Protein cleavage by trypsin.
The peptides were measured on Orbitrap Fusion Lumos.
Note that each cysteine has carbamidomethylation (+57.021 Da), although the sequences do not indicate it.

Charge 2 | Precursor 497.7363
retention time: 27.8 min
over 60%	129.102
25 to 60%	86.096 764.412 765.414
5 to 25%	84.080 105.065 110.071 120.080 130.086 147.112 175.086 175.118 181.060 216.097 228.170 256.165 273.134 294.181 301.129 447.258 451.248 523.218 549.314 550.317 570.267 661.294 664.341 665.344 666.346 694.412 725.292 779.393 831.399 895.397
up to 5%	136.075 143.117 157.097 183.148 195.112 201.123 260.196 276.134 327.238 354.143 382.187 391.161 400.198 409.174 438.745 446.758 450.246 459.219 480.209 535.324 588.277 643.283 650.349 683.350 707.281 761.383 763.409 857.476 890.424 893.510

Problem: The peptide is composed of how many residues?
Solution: It has 8 residues.

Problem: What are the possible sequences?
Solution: VGIW[+15.9949]NM[+15.9949]DK
P(correct): 0.90

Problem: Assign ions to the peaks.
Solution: 84.080 immonium K-NH3, 86.096 immonium L/I, 129.102 a2, 130.086 y1-NH3, 147.112 y1, 157.097 b2, 354.143 y5-H2O++, 391.161 y3-H2O, 409.174 y3, 459.219 y4-CH4SO, 523.218 y4, 661.294 y5-CH4SO, 707.281 y5-H2O, 725.292 y5, 831.399 y7-CH4SO, 895.397 y7

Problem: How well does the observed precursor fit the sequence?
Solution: The computed m/z is 497.7368; the error is therefore -0.9 ppm.